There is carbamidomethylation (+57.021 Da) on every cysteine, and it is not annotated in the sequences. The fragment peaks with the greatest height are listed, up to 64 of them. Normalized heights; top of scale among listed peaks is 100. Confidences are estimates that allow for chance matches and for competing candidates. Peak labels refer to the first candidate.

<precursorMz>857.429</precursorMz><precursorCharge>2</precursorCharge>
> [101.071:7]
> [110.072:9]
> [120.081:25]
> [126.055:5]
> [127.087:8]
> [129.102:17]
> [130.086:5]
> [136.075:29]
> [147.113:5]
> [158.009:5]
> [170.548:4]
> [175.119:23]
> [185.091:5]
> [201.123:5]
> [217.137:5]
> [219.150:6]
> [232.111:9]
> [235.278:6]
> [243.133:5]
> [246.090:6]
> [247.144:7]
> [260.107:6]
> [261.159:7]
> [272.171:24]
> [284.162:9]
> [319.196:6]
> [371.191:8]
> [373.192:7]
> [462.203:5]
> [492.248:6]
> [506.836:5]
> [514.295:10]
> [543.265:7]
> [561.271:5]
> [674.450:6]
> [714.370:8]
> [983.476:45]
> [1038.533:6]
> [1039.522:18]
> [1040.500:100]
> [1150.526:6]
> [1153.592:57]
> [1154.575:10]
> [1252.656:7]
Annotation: y10 (1040.500) | y11 (1153.592) | y9 (983.476) | y1 (175.119) | y4 (514.295) | internal CV-CO (232.111) | b3-H2O (284.162) | y6 (714.370) | internal LCV (373.192) | y12 (1252.656) | b5-H2O (543.265) | y9++ (492.248) | internal CV (260.107) | b4 (462.203) | b5 (561.271) | internal SL (201.123) | internal LE (243.133)
Peptide call: TSLCVLGPGDEAPLER 0.90
Elemental formula: C72H120N20O26S
Species: Homo sapiens
Neutral mass: 1712.843 Da
Order taken from the database: T1-C4, P8-D10, E11-A12, P13-E15

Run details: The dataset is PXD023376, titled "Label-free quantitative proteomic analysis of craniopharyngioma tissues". The sample was sourced from Homo sapiens. Label-free proteomic comparison of the two craniopharyngioma subtypes, adamantinomatous (ACP) and papillary (PCP), using frozen tumor tissue. Six ACP and six PCP tumors were each analysed by single-run LC-MS/MS to find subtype-associated protein changes. The proteins underwent trypsin digestion. Instrument: Q Exactive Plus; fragmentation: HCD.